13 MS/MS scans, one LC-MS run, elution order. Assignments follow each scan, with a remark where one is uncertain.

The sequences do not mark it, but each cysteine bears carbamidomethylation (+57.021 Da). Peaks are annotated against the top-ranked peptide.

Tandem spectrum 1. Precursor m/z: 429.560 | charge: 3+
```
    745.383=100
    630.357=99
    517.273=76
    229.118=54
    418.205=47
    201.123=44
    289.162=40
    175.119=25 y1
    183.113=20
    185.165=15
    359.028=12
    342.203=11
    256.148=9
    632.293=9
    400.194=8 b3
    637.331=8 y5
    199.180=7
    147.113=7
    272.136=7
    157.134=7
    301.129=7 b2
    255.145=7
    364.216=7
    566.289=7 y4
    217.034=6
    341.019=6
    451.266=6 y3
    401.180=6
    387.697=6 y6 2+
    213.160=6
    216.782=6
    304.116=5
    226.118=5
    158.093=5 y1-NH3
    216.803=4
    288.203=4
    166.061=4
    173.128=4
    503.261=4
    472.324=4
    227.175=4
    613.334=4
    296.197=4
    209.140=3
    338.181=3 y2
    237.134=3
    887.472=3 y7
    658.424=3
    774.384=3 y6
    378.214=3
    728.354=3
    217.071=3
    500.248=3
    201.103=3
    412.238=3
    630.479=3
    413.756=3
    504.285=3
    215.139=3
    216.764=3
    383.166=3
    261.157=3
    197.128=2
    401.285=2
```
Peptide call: YHVIHADIYR
Confidence: 0.90
Also possible: none
Cleavages seen: 8 of 9; Protein's organism: Bos taurus
Apparently also in the isolation window: IDIVENR (2+, m/z 429.74): b2 = 229.118, y2 = 289.162, b3 = 342.203, y3 = 418.205, y4 = 517.273, y5 = 630.357, y6 = 745.383

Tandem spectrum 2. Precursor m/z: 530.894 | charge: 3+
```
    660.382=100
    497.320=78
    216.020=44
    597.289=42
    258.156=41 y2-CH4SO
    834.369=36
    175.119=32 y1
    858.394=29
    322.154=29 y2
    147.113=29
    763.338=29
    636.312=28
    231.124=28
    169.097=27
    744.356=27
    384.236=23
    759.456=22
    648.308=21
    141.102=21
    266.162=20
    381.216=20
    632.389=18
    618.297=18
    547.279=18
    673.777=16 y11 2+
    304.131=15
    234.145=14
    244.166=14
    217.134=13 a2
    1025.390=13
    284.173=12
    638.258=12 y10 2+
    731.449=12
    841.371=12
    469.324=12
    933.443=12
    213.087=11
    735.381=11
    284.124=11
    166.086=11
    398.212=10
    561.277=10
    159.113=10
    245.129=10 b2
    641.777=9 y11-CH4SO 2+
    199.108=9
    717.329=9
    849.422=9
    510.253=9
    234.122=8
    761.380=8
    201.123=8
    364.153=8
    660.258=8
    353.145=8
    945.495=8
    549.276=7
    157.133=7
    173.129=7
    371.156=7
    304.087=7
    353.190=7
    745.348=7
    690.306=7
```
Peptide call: FPAMSDAYDRDM[+15.9949]R
Confidence: 0.85
Also possible: FPAM[+15.9949]SDAYDRDMR (0.05)
Cleavages seen: 4 of 12
Apparently also in the isolation window: KHPDASVNFSEFSK (3+, m/z 531.60): y1 = 147.113, y2 = 234.145, b2 = 266.162, y3 = 381.216, y4 = 510.253, b5 = 549.276, y5 = 597.289, b6 = 636.312, b7 = 735.381, y6 = 744.356, b8 = 849.422, y7 = 858.394

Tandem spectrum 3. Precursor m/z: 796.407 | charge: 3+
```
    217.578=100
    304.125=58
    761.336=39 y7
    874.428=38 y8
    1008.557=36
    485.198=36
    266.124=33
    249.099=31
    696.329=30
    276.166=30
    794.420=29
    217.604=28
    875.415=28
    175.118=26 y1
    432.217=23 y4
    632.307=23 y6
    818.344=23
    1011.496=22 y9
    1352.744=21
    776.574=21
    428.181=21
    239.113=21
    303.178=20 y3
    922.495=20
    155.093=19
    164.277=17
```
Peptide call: RLQQHIQELETHLEAEEGAR
Confidence: 0.90
Also possible: none
Cleavages seen: 7 of 19; Protein's organism: Bos taurus

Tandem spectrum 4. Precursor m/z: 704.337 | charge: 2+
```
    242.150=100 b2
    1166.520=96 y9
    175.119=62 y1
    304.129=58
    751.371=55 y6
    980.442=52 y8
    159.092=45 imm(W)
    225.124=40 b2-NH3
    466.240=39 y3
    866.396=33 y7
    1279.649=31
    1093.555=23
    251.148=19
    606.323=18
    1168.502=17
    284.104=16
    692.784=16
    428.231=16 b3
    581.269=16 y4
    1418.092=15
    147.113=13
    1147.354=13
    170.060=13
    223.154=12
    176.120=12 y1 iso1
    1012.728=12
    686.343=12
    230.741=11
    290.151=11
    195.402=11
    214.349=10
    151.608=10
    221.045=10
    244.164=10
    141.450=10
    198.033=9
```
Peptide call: IQWNDGLDQYR
Confidence: 0.99
Also possible: none
Cleavages seen: 7 of 10; Protein's organism: Bos taurus

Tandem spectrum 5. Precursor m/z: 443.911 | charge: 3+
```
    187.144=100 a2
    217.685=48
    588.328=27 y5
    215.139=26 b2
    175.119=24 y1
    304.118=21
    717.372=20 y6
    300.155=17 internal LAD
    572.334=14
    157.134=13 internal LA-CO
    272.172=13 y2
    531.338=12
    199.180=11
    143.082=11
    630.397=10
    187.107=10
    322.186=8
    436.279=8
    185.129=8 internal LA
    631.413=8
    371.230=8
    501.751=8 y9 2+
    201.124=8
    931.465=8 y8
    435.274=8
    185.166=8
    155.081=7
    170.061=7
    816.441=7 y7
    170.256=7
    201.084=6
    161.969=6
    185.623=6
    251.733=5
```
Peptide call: TLLADVEGMKPR
Confidence: 0.99
Also possible: none
Cleavages seen: 8 of 11; Protein's organism: Bos taurus

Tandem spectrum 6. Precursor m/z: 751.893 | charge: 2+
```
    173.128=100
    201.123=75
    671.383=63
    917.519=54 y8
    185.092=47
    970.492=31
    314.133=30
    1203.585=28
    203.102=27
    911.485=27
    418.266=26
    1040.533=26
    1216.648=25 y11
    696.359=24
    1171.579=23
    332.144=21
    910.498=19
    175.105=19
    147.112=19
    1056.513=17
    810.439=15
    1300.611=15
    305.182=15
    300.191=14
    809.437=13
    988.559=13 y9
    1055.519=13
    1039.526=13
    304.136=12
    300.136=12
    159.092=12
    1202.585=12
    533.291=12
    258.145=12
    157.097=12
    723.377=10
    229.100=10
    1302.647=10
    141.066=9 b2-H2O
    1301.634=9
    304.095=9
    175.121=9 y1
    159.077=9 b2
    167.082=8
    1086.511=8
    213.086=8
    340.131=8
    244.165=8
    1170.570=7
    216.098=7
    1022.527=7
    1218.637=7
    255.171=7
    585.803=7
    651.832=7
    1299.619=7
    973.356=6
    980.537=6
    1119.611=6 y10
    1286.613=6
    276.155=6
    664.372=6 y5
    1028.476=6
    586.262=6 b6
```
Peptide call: ASQPMAPGVFLTQR
Confidence: 0.90
Also possible: none
Cleavages seen: 7 of 13; Protein's organism: Bos taurus
Apparently also in the isolation window: SIGASVEFHCVVPSDPGTQLR (3+, m/z 752.71): b2 = 201.123, b3 = 258.145, y6 = 671.383, y9 = 970.492, b12 = 1286.613

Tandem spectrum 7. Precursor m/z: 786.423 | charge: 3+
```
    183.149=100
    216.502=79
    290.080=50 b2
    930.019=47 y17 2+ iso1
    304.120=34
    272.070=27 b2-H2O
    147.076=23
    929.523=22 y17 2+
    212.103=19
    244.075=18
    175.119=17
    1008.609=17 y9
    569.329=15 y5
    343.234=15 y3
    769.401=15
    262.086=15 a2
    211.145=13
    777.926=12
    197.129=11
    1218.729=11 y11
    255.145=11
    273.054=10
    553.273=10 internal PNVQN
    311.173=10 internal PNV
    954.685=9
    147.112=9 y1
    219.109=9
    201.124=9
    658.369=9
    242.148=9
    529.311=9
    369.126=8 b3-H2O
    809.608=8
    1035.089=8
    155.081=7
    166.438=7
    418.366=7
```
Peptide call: ECPIPNVQNSPIPTKLPEPVK
Confidence: 0.90
Also possible: none
Cleavages seen: 7 of 20; Protein's organism: Bos taurus

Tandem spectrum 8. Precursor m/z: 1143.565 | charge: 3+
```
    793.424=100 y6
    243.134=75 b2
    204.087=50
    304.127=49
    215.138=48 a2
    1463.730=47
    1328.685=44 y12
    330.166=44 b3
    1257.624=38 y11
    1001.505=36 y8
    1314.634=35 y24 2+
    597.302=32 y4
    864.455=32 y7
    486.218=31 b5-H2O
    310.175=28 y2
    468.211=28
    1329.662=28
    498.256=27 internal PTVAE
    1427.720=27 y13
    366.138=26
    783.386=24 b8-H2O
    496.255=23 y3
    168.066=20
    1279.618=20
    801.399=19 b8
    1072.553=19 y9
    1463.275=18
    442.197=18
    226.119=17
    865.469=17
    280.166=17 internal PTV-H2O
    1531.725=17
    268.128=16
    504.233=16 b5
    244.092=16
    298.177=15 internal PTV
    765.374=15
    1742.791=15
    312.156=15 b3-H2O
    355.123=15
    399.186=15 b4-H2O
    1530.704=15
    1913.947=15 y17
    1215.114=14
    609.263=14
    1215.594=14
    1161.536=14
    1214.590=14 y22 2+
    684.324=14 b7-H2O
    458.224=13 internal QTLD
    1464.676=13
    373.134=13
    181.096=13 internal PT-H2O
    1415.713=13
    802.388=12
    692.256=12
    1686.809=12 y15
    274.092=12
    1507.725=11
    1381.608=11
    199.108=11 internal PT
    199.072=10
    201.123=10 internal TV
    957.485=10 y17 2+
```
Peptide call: IESSSPTVAEGQTLDLNCVVAGQAHAPVTWYK
Confidence: 0.99
Also possible: none
Cleavages seen: 17 of 31; Protein's organism: Bos taurus

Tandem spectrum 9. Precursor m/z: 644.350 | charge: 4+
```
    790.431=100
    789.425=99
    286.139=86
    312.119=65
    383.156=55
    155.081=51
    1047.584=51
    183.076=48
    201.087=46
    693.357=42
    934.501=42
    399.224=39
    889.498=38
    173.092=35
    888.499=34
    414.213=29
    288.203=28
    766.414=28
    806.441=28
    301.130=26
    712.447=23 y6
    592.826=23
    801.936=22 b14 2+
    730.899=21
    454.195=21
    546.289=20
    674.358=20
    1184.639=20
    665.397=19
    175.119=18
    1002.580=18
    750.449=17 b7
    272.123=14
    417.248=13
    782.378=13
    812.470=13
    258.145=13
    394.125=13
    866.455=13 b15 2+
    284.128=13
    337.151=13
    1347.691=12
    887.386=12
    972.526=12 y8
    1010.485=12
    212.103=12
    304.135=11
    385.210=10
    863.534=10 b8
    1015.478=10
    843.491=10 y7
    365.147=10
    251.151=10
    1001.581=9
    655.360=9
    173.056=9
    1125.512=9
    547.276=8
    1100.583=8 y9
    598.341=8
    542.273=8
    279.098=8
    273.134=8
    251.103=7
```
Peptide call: LKPNPSLIFSDVYQEMPAQLRK
Confidence: 0.90
Also possible: none
Cleavages seen: 6 of 21; Protein's organism: Bos taurus
Apparently also in the isolation window: EAEAAIYHLQLFEELR (3+, m/z 644.67): y1 = 175.119, b2 = 201.087, y2 = 288.203, y3 = 417.248, y4 = 546.289, y5 = 693.357, y6 = 806.441, y7 = 934.501, y8 = 1047.584, y9 = 1184.639

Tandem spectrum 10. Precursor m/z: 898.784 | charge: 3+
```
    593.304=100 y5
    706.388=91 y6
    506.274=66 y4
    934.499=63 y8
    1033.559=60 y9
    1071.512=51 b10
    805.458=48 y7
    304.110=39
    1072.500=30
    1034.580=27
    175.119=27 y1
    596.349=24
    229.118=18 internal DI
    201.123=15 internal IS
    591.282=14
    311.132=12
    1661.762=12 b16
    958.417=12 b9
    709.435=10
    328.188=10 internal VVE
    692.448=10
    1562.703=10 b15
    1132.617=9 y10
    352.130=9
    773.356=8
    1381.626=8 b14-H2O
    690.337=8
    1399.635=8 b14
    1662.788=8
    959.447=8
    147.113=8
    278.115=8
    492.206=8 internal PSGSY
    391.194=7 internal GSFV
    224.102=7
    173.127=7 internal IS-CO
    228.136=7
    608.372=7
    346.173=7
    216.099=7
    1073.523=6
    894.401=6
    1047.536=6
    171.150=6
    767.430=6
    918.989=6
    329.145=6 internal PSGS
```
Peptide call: TDGSFVVHDIPSGSYVVEVISPAYR
Confidence: 0.90
Also possible: none
Cleavages seen: 11 of 24; Protein's organism: Bos taurus

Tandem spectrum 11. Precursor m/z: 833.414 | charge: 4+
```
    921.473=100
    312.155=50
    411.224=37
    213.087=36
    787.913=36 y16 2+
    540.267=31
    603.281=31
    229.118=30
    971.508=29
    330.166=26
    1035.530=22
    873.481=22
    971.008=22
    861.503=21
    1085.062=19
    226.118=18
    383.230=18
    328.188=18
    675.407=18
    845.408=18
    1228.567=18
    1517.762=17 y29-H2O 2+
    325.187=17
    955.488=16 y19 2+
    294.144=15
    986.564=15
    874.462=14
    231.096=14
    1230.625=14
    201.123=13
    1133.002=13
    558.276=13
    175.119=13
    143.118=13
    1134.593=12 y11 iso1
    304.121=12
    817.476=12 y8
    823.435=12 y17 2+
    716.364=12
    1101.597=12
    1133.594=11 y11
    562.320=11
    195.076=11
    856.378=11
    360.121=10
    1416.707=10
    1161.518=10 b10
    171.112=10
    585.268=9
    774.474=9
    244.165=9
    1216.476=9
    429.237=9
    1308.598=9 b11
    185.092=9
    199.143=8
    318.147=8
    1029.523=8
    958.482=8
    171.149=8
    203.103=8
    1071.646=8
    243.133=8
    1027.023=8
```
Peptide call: MFKGPDQDIEFIYTAPSSAVCGVSLDIGGKK
Confidence: 0.60
Also possible: none
Apparently also in the isolation window: IREYFGEFGEIEAIELPM[+15.9949]DPK (3+, m/z 833.74): y2 = 244.165, y5 = 603.281, y6 = 716.364, y7 = 845.408, y9 = 1029.523, b10 = 1228.567

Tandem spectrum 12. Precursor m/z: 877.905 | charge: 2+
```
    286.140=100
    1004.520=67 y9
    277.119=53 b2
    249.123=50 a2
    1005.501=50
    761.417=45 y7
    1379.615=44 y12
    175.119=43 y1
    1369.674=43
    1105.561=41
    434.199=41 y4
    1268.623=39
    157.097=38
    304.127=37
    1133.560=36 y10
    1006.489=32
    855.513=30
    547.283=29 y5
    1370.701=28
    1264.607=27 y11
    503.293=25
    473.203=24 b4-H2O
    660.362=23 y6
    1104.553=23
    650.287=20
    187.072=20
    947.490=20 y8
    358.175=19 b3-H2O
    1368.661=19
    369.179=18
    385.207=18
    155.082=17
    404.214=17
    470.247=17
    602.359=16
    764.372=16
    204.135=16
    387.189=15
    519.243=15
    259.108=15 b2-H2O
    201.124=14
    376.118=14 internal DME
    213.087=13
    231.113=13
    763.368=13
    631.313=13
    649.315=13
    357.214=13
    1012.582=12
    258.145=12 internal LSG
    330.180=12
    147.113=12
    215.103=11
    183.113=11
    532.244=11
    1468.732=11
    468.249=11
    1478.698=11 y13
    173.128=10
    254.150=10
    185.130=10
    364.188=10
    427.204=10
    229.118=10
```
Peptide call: EFVDMEGWTLLSGDR
Confidence: 0.99
Also possible: none
Cleavages seen: 11 of 14; Protein's organism: Bos taurus
Apparently also in the isolation window: VGEVTYVELLMDAEGK (2+, m/z 876.94): y1 = 147.113, b2 = 157.097, y2 = 204.135, b3 = 286.140, b4 = 385.207, y4 = 404.214, y5 = 519.243, y6 = 650.287, y7 = 763.368

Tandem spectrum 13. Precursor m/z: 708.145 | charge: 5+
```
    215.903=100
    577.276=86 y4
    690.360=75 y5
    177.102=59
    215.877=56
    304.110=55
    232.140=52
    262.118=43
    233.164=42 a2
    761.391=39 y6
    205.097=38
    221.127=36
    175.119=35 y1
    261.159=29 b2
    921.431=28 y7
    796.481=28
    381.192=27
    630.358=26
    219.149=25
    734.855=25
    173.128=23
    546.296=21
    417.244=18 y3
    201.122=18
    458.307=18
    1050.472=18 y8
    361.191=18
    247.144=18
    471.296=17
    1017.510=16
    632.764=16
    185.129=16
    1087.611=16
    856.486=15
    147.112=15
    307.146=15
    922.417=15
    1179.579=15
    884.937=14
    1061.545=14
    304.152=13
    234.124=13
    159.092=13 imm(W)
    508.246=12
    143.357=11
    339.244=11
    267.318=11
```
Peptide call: IFLQDIKKPDRDDWENGLTAMECALCLER
Confidence: 0.90
Also possible: none
Cleavages seen: 8 of 28

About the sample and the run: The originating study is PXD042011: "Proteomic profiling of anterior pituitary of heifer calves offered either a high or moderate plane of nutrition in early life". Sample source (organism): Bos taurus. Conditions of this sample: material: anterior pituitary; time: 21 weeks of age. Proteolysis was carried out with trypsin. The spectra come from Q Exactive HF, and fragmentation was by HCD.